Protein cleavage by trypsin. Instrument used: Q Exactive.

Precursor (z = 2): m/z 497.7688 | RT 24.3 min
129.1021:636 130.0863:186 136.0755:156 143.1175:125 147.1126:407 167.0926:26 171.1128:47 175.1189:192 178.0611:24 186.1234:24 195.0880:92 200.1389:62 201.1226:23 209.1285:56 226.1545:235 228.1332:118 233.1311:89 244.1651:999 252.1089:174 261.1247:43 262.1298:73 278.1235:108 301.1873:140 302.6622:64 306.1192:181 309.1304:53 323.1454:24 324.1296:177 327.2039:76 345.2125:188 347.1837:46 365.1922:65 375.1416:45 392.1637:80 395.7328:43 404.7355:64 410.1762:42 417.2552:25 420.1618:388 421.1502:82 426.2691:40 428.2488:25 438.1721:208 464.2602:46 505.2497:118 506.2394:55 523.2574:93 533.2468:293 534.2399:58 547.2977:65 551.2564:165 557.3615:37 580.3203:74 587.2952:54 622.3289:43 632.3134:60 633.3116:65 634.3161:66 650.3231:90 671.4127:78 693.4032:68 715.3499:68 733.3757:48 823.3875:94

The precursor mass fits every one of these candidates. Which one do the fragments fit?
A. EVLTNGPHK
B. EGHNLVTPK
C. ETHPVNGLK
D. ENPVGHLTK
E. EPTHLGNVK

Candidate B. Matched b and y ions per candidate: 1 for A, 10 for B, 1 for C, 1 for D and 2 for E.

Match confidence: confident, 99%
What each peak is:
| m/z | ion |
|---|---|
| 147.1126 | y1 |
| 244.1651 | y2 |
| 345.2125 | y3 |
| 557.3615 | y5 |
| 671.4127 | y6 |
| 404.7355 | y7++ |
| 324.1296 | b3 |
| 438.1721 | b4 |
| 551.2564 | b5 |
| 650.3231 | b6 |
| 129.1021 | y1-H2O |
| 130.0863 | y1-NH3 |
| 226.1545 | y2-H2O |
| 327.2039 | y3-H2O |
| 426.2691 | y4-H2O |
| 395.7328 | y7-H2O++ |
| 306.1192 | b3-H2O |
| 420.1618 | b4-H2O |
| 421.1502 | b4-NH3 |
| 533.2468 | b5-H2O |
| 632.3134 | b6-H2O |
| 410.1762 | a4 |
| 523.2574 | a5 |
| 622.3289 | a6 |
| 167.0926 | GH-CO internal |
| 195.0880 | GH internal |
| 200.1389 | NL-CO internal |
| 201.1226 | VT internal |
| 228.1332 | NL internal |
| 252.1089 | HN internal |
| 309.1304 | GHN internal |
| 365.1922 | HNL internal |
| 428.2488 | NLVT internal |
| 464.2602 | HNLV internal |